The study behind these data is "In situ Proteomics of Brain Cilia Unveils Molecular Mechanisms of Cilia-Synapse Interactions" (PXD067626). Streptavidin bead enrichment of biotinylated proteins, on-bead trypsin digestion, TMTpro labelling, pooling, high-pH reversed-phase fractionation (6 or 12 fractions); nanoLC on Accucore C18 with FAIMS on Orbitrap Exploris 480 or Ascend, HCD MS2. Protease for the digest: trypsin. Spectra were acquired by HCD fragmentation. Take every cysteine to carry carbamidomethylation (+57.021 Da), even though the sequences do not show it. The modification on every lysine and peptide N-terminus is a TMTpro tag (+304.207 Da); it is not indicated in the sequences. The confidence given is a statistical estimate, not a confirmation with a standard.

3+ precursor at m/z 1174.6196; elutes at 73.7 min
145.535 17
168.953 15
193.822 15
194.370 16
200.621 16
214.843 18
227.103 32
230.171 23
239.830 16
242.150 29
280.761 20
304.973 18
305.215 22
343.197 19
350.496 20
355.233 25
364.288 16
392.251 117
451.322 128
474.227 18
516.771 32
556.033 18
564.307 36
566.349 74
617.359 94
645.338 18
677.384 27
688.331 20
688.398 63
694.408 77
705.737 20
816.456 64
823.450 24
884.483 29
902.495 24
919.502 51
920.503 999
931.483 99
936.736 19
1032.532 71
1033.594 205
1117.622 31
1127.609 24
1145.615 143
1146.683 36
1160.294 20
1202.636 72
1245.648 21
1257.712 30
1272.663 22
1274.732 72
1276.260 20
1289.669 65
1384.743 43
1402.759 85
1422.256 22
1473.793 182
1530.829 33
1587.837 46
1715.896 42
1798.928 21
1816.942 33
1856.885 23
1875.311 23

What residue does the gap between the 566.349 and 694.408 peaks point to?
Taking the difference yields 128.059, in agreement with glutamine (Q), residue mass 128.059.

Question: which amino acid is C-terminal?
K = lysine.

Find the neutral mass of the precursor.
M = (m/z − 1.00728) × 3 = 3520.837 Da.

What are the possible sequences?
1) SPQAQDTLGSLAGGQTGCTIQLLPEQDK [confident, 99%]

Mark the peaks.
{"451.322": "y1", "566.349": "y2", "694.408": "y3", "823.450": "y4", "920.503": "y5", "1033.594": "y6", "1146.683": "y7", "1274.732": "y8", "392.251": "b1", "617.359": "b3", "688.398": "b4", "816.456": "b5", "931.483": "b6", "1032.532": "b7", "1145.615": "b8", "1202.636": "b9", "1289.669": "b10", "1402.759": "b11", "1473.793": "b12", "1587.837": "b14", "1715.896": "b15", "1816.942": "b16", "677.384": "y3-NH3", "902.495": "y5-H2O", "1257.712": "y8-NH3", "1127.609": "b8-H2O", "1384.743": "b11-H2O", "1798.928": "b16-H2O", "1117.622": "a8", "227.103": "internal PE", "242.150": "internal IQ", "343.197": "internal TIQ", "355.233": "internal IQL", "305.215": "cleaved tag"}

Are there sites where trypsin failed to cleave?
Zero missed sites.

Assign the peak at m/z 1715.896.
For m/z 1715.896, the assignment is b15: the first 15 residues (SPQAQDTLGSLAGGQ), charge 1+.

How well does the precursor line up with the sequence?
Using the theoretical m/z of 1174.6182, one obtains an error of +1.2 ppm.

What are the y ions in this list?
y1, y2, y3, y4, y5, y6, y7 and y8.